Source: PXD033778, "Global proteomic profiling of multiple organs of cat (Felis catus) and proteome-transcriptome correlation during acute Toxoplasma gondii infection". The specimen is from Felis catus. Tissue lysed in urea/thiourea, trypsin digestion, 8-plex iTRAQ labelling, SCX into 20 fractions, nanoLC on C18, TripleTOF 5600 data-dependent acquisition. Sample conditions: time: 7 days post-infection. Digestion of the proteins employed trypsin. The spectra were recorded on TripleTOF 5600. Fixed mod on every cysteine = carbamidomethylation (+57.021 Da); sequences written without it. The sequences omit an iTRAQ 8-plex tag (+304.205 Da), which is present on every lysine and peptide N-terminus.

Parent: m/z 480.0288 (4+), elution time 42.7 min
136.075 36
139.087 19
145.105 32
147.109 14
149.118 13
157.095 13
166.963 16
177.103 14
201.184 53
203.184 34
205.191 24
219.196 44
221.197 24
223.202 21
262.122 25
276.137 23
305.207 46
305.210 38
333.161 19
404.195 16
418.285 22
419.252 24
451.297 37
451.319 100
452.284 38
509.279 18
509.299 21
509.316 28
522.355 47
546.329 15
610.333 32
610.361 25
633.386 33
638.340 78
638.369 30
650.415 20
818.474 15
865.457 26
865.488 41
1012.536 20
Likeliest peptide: FGELGGFAAIQAK [high]
PTMs: only the fixed ones
Theoretical neutral mass: 1916.0981 Da
Mass error: -6.3 ppm
Bonds covered: 8 of 12
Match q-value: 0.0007
Neutral mass: 1916.086 Da
Residues whose order the peaks leave open: L4-G6, A8-I10
Peak labels:
whole tag: 305.210
y1: 451.319
b1: 452.284
b2: 509.299
y2: 522.355
a3: 610.361
y3-NH3: 633.386
b3: 638.340
y3: 650.415
b6: 865.457
b7: 1012.536